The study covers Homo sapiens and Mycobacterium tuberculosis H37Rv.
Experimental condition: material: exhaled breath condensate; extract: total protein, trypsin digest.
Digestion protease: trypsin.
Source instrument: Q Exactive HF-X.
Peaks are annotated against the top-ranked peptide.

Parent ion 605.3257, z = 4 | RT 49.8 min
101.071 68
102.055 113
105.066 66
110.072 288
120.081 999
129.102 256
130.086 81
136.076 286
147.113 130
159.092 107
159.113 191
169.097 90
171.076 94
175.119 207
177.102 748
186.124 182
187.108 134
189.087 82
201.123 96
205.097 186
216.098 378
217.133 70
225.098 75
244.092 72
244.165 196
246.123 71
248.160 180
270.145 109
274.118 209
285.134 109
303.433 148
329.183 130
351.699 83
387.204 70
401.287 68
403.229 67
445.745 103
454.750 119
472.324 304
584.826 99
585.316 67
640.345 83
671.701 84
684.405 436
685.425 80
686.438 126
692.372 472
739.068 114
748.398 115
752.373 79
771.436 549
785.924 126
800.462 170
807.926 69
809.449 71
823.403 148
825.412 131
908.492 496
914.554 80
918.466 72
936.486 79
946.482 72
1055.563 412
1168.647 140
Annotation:
mz,ion
175.119,y1
472.324,y4
684.405,y6
771.436,y7
908.492,y8
454.750,y8^2+
1055.563,y9
1168.647,y10
584.826,y10^2+
692.372,y12^2+
205.097,b2
748.398,b7
936.486,b9
445.745,y8-18^2+
640.345,y11-17^2+
918.466,b9-18
177.102,a2
159.113,internal SV-28
169.097,internal SV-18
171.076,internal TS-18
187.108,internal SV
189.087,internal TS
201.123,internal VT
216.098,internal SQ
225.098,internal HS
285.134,internal FH
329.183,internal SQI
101.071,immonium Q
110.072,immonium H
120.081,immonium F
Peptide candidates:
1. GFTTK[+57.0215]GVTSVSQIFHSPDLAIR | medium, 70%